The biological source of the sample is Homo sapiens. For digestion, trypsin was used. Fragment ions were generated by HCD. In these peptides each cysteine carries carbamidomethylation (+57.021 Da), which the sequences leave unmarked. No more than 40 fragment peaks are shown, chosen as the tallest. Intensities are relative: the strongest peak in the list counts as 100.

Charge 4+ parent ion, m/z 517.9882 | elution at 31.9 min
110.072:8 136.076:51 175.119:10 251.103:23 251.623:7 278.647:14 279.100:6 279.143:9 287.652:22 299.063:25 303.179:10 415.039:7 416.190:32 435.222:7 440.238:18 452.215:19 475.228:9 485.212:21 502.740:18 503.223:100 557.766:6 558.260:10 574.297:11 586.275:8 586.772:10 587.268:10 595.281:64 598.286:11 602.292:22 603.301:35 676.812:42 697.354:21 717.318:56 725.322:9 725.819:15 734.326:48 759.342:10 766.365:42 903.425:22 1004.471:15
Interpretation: GRSDSVDYGQTHYYHQR (prob. 99%)
Chemical formula: C88H125N29O30
Calculated mass: 2067.9147 Da
Order not fixed by the main ion series: G1-D4, G9-Q10
Labelled peaks: 110.072 = Imm-H | 136.076 = Imm-Y | 175.119 = y1+ | 251.103 = DY-CO internal | 279.100 = DY internal | 303.179 = y2+ | 416.190 = b4+ | 440.238 = y3+ | 452.215 = y6++ | 475.228 = a5+ | 485.212 = b5-H2O+ | 502.740 = y7++ | 503.223 = b5+ | 557.766 = y8-H2O++ | 558.260 = y8-NH3++ | 574.297 = a6+ | 586.275 = y4-NH3+ | 586.772 = y9-NH3++ | 587.268 = y9-NH3++ M+1 | 595.281 = y9++ | 602.292 = b6+ | 603.301 = y4+ | 676.812 = y10++ | 717.318 = b7+ | 725.322 = y11-H2O++ | 725.819 = y11-NH3++ | 734.326 = y11++ | 766.365 = y5+ | 903.425 = y6+ | 1004.471 = y7+